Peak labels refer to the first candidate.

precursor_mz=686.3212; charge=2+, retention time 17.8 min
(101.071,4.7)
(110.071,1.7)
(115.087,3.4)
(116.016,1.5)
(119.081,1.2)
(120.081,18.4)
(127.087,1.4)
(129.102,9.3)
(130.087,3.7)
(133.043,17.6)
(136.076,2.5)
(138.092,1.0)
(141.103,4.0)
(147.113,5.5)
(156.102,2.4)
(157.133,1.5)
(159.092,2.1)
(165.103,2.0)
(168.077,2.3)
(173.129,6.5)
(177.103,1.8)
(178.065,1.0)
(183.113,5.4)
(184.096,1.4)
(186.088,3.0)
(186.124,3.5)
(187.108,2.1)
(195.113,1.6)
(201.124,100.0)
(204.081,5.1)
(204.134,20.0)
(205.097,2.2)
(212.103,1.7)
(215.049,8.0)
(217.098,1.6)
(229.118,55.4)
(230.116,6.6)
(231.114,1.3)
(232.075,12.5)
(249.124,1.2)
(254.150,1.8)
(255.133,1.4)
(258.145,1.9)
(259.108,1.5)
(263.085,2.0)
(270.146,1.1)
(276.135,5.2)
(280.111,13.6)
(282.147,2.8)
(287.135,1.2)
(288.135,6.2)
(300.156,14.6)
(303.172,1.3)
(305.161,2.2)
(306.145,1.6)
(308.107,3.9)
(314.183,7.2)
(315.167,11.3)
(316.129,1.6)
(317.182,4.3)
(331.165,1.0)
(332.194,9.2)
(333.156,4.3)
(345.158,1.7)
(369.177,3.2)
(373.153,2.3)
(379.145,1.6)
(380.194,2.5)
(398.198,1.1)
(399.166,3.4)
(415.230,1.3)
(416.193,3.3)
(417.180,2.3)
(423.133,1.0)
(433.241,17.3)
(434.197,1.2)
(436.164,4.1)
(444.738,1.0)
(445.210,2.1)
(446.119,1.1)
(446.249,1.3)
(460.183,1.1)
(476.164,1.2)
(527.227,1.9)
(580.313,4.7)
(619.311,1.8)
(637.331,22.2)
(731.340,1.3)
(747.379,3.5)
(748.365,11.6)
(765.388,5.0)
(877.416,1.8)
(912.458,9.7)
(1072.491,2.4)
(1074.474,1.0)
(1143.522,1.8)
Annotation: 101.071 (Imm-Q), 120.081 (Imm-F), 129.102 (y1-18), 130.087 (y1-17), 133.043 (Imm-C(cam)), 147.113 (y1), 177.103 (int. GF-28), 186.088 (int. QG), 186.124 (y2-18), 187.108 (y2-17), 201.124 (a2), 204.081 (int. AC[Carbamidomethyl]-28), 204.134 (y2), 205.097 (int. GF), 212.103 (int. TQ-18), 229.118 (b2), 230.116 (int. TQ), 231.114 (int. FT-18), 232.075 (int. AC[Carbamidomethyl]), 249.124 (int. FT), 276.135 (int. FQ), 280.111 (int. C[Carbamidomethyl]F-28), 282.147 (b3-18), 287.135 (int. TQG), 288.135 (int. GFT-18), 300.156 (b3), 306.145 (int. GFT), 308.107 (int. C[Carbamidomethyl]F), 314.183 (y3-18), 315.167 (y3-17), 332.194 (y3), 333.156 (int. FQG), 345.158 (int. LAC[Carbamidomethyl]), 379.145 (int. AC[Carbamidomethyl]F), 415.230 (y4-18), 433.241 (y4), 436.164 (int. C[Carbamidomethyl]FQ), 460.183 (b4), 580.313 (y5), 637.331 (y6), 747.379 (y7-18), 748.365 (y7-17), 765.388 (y7), 912.458 (y8), 1072.491 (y9), 1143.522 (y10)
First choice: DLAC[Carbamidomethyl]FQGFTQGK
Reliability: confident
Modifications: carbamidomethylation on C4 | Molecular formula: C60H90N16O19S | Monoisotopic mass: 1370.6289 Da | Error: -0.8 ppm | Intensity explained: 81% | Cleavages seen: 10 of 11 | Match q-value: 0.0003 | Stretches of unproven order: D1-L2

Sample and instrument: For digestion, trypsin was used. Instrument and fragmentation method: Q Exactive, HCD.